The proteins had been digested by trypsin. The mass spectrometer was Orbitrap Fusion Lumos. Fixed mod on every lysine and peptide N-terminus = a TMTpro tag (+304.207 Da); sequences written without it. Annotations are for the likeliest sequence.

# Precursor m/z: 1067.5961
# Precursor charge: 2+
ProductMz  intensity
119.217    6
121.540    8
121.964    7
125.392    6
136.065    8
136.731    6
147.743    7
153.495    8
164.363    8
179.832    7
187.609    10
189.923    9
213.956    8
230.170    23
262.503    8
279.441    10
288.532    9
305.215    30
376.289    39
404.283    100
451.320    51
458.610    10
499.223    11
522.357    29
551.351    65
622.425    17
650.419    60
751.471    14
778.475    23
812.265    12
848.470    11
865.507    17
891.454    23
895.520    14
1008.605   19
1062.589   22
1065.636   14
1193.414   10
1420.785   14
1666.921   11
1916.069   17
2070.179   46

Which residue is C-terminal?
It is lysine (K).

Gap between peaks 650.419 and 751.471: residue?
With a residue mass of 101.048, threonine (T) matches the gap of 101.052.

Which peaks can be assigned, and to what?
305.215 -> tag ion, 376.289 -> a1, 404.283 -> b1, 451.320 -> y1, 522.357 -> y2, 551.351 -> b2, 622.425 -> a3, 650.419 -> b3, 751.471 -> b4, 778.475 -> y5, 865.507 -> y6, 895.520 -> b6, 1008.605 -> b7, 1062.589 -> y9-64, 1065.636 -> b8, 1420.785 -> b13-64

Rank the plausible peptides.
VFVTSGLGGM[Oxidation]SGAQAK [high]

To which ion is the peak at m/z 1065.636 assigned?
The peak at m/z 1065.636 is assigned to b8, which represents the first 8 residues (VFVTSGLG), charge 1+.